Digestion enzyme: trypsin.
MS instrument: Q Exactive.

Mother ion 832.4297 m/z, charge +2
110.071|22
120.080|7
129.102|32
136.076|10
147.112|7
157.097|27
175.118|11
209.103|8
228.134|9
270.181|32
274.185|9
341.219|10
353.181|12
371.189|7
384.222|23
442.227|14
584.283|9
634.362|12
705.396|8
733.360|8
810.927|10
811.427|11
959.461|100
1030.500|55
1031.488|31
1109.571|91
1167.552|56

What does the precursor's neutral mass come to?
Evaluating 2 × (m/z − 1.00728) gives 1662.845 Da.

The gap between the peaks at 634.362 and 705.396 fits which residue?
It works out to 71.034, which fits alanine (A) (residue mass 71.037).

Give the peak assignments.
110.071 imm H, 129.102 a1, 157.097 b1, 175.118 y1, 209.103 internal HA, 228.134 internal LN, 270.181 b2, 274.185 y2, 341.219 internal LNI, 384.222 b3, 584.283 y10++, 634.362 b5, 705.396 b6, 733.360 y6, 959.461 y8, 1030.500 y9, 1167.552 y10

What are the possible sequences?
[Carbamyl]-ILNIHAPEWSGEVR, 0.85

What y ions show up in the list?
y1, y2, y6, y8, y9 and y10.

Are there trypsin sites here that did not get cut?
Count: 0.

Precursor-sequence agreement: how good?
Error in ppm: -1.8 (calculated m/z 832.4312).